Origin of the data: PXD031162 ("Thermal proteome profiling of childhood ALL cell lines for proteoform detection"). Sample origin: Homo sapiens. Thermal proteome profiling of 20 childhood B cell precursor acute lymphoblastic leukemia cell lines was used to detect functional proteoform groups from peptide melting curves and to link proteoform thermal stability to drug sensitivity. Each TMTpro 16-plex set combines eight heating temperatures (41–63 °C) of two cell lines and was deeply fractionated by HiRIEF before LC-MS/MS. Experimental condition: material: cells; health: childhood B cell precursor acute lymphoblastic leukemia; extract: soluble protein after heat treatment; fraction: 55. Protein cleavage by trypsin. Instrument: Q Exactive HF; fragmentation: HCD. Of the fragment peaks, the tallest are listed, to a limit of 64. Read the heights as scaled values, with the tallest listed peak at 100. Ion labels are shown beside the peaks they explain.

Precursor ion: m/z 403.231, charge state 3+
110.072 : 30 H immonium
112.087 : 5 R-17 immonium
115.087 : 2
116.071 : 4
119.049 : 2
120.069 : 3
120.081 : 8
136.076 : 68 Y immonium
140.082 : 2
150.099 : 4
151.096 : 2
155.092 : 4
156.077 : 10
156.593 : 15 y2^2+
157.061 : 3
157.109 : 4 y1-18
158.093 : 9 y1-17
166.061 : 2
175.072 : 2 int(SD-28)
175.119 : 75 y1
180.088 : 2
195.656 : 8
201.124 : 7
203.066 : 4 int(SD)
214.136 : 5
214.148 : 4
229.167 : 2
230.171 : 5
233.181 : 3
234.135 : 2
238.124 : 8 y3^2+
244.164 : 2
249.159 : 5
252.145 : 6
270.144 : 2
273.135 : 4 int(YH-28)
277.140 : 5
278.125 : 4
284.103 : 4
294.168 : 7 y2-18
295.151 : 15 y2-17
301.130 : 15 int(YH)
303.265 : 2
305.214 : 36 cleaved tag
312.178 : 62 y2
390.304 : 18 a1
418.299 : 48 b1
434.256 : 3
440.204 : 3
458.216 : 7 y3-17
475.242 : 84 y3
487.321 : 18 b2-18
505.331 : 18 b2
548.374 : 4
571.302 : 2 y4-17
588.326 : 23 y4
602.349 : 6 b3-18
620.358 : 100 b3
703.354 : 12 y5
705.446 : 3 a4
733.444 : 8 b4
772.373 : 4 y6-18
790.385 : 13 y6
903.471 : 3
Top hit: [+304.2071]-LSDLYHR (prob. 0.99)
Chemical formula: C48[13C]7H87N13[15N]2O15
Explained intensity: 85%
Cleavages seen: 6 of 6
Source protein: Vacuolar fusion protein MON1 homolog B (MON1B, Q7L1V2)
Location: 448-454